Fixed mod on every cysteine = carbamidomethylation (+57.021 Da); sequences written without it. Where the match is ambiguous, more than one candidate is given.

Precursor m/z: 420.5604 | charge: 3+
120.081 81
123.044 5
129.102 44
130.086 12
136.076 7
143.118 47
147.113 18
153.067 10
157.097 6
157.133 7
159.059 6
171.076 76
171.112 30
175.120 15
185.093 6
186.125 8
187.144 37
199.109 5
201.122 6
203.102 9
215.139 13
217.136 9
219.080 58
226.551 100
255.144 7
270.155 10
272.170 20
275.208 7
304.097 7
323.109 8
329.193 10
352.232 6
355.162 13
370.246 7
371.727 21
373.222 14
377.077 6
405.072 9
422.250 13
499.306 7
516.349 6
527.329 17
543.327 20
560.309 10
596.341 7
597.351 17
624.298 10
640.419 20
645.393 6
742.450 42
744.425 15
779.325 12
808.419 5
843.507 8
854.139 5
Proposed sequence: DMGLTPEQLKK
Assignment confidence: near certain
PTMs: none
Monoisotopic mass: 1258.6591 Da
Matched intensity: 27%
Backbone bonds with an ion: 7 of 10
Protein match: fumarate reductase (NADH) (FOMPIDRAFT_1025451, S8FCR1)
Neutral mass: 1258.659 Da
Order taken from the database: D1-G3, Q8-L9
Peaks accounted for:
120.081 81 none
123.044 5 none
129.102 44 y1-H2O
130.086 12 y1-NH3
136.076 7 none
143.118 47 none
147.113 18 y1
153.067 10 none
157.097 6 none
157.133 7 none
159.059 6 none
171.076 76 none
171.112 30 none
175.120 15 none
185.093 6 none
186.125 8 none
187.144 37 none
199.109 5 none
201.122 6 none
203.102 9 none
215.139 13 none
217.136 9 none
219.080 58 a2
226.551 100 none
255.144 7 none
270.155 10 none
272.170 20 none
275.208 7 y2
304.097 7 b3
323.109 8 none
329.193 10 none
352.232 6 none
355.162 13 int PEQ
370.246 7 int QLK
371.727 21 y6^2
373.222 14 none
377.077 6 none
405.072 9 none
422.250 13 y7^2
499.306 7 none
516.349 6 y4
527.329 17 none
543.327 20 none
560.309 10 none
596.341 7 int PEQLK
597.351 17 none
624.298 10 none
640.419 20 none
645.393 6 y5
742.450 42 y6
744.425 15 none
779.325 12 none
808.419 5 none
843.507 8 y7
854.139 5 none

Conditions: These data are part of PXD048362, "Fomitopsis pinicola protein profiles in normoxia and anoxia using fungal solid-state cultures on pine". The specimen is from Fomitopsis pinicola. Enzyme used for proteolysis: trypsin. Spectrometer: Orbitrap Exploris 480.